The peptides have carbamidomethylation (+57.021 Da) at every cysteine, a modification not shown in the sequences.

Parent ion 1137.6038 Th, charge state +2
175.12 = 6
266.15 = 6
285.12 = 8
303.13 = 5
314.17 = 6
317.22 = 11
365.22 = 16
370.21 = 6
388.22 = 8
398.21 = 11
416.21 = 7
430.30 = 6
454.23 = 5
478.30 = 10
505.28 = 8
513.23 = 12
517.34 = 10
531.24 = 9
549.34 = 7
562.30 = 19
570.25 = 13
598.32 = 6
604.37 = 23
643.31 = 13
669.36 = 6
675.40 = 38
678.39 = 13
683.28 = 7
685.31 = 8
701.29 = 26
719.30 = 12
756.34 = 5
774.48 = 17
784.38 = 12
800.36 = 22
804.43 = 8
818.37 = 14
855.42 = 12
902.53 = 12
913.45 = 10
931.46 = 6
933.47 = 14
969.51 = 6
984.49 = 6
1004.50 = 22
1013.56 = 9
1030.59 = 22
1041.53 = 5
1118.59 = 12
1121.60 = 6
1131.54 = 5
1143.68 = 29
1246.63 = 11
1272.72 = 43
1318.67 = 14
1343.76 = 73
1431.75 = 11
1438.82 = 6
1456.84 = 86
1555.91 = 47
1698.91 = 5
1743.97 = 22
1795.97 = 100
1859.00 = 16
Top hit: SGTGLDGMVLAELQQVASSLGIK (high, 99%)
Mods: none; Elemental formula: C97H168N26O34S; Calculated monoisotopic mass: 2273.1937 Da; Precursor mass error: -0.3 ppm; Residues whose order the peaks leave open: S1-G4, G7-M8, G21-K23
Peak labels: 285.12 = b(4)-H2O | 303.13 = b(4) | 314.17 = internal LAE | 317.22 = y(3) | 370.21 = internal LQQ | 388.22 = a(5) | 398.21 = b(5)-H2O | 416.21 = b(5) | 430.30 = y(4) | 513.23 = b(6)-H2O | 517.34 = y(5) | 531.24 = b(6) | 570.25 = b(7)-H2O | 604.37 = y(6) | 675.40 = y(7) | 701.29 = b(8)-H2O | 719.30 = b(8) | 774.48 = y(8) | 800.36 = b(9)-H2O | 818.37 = b(9) | 902.53 = y(9) | 913.45 = b(10)-H2O | 931.46 = b(10) | 984.49 = b(11)-H2O | 1013.56 = y(10)-NH3 | 1030.59 = y(10) | 1131.54 = b(12) | 1143.68 = y(11) | 1272.72 = y(12) | 1343.76 = y(13) | 1438.82 = y(14)-H2O | 1456.84 = y(14) | 1555.91 = y(15) | 1743.97 = y(17) | 1859.00 = y(18)

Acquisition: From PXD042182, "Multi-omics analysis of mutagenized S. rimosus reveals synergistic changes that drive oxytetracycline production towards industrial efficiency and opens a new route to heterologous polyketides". Taxon: Streptomyces rimosus subsp. rimosus. Multi-omics comparison of wild-type Streptomyces rimosus with a classical-mutagenesis oxytetracycline hyperproducer, and a derivative in which the oxytetracycline cluster was deleted, grown in mannitol minimal medium. Label-free proteomes were taken during the oxytetracycline production phase (24 h) in biological triplicates. The runs here are MaxQuant peak-list partitions that each contain spectra from all samples. Experimental condition: material: cells. The proteins were cleaved with trypsin. The mass spectrometer used for acquisition was Q Exactive HF. Peaks come from MaxQuant's processed lists, in which most multiply charged fragments are given as 1+.